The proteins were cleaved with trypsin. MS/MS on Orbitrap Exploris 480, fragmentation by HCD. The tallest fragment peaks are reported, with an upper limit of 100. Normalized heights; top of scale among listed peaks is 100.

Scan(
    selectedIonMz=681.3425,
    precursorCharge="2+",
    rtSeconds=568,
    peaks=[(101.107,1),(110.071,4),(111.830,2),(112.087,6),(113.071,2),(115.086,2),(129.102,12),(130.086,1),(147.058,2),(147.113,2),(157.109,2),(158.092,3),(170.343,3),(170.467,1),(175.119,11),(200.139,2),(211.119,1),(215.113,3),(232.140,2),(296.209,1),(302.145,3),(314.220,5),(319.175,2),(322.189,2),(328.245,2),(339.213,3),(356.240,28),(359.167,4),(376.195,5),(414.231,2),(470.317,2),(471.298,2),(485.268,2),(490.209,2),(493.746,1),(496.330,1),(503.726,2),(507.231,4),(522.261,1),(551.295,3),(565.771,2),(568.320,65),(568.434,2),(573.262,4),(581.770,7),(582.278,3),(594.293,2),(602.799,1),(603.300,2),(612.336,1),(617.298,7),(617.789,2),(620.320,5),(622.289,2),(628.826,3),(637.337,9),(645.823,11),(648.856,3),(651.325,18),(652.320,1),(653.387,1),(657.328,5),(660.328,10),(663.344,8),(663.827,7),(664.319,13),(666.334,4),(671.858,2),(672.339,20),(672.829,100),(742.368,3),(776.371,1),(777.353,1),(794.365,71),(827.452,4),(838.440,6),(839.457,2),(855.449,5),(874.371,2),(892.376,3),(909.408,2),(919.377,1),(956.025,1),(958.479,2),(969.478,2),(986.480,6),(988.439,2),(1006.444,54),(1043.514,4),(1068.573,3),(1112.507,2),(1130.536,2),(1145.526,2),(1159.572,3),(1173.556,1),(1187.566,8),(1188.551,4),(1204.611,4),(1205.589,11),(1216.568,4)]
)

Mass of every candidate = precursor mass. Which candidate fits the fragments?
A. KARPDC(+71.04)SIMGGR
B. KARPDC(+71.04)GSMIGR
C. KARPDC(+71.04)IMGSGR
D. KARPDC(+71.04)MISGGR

Choice C, KARPDC(+71.04)IMGSGR.

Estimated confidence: 90%
Fragment assignments: 101.11 a1+ | 112.09 R-NH3 immonium | 157.11 y1-H2O+ | 158.09 y1-NH3+ | 175.12 y1+ | 200.14 b2+ | 215.11 y2-NH3+ | 232.14 y2+ | 302.15 y3-NH3+ | 319.18 y3+ | 328.25 a3+ | 339.21 b3-NH3+ | 356.24 b3+ | 359.17 y4-NH3+ | 376.20 y4+ | 490.21 y5-NH3+ | 493.75 b8++ | 503.73 y9++ | 507.23 y5+ | 522.26 b9++ | 551.30 b5-NH3+ | 565.77 b10++ | 568.32 b5+ | 573.26 y10-NH3++ | 581.77 y10++ | 594.29 b11++ | 603.30 y6-NH3+ | 617.30 y11++ | 620.32 y6+ | 672.34 parent-H2O++ | 672.83 parent-NH3++ | 742.37 b6+ | 794.37 y7+ | 827.45 a7+ | 855.45 b7+ | 892.38 y8-NH3+ | 969.48 b8-NH3+ | 986.48 b8+ | 988.44 y9-H2O+ | 1006.44 y9+ | 1043.51 b9+ | 1130.54 b10+ | 1145.53 y10-NH3+ | 1159.57 a11+ | 1187.57 b11+ | 1216.57 y11-NH3+